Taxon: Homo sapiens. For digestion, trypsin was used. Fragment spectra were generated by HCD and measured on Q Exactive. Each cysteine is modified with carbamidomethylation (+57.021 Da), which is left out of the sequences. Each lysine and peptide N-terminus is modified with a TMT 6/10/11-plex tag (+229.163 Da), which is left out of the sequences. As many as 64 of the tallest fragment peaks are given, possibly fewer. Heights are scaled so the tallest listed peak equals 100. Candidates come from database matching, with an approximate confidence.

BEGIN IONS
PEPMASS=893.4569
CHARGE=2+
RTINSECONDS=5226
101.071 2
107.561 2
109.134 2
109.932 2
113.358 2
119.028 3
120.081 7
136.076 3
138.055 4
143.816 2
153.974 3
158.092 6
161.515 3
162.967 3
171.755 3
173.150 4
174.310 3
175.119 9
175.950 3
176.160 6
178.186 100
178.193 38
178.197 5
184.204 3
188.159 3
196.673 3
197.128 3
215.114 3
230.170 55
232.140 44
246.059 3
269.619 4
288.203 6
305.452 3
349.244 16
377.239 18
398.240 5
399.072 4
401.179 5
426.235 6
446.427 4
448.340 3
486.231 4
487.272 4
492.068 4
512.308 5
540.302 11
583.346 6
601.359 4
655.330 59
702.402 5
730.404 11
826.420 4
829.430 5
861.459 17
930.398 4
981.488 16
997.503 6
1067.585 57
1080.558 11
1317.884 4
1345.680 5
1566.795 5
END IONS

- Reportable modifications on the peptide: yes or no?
  Yes, the following: oxidation on M10.

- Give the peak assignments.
  120.08 -> F immonium; 136.08 -> Y immonium; 158.09 -> y1-NH3; 175.12 -> y1; 215.11 -> y2-NH3; 230.17 -> cleaved tag; 232.14 -> y2; 349.24 -> a1; 377.24 -> b1; 426.24 -> internal-PTAGV; 512.31 -> a2; 540.30 -> b2; 655.33 -> b3; 861.46 -> parent-CH4SO²⁺; 981.49 -> b7; 1067.59 -> y11-CH4SO; 1080.56 -> b8; 1345.68 -> y13-CH4SO

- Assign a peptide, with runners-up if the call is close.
  FYDPTAGVVM[Oxidation]LDGR, probability 0.99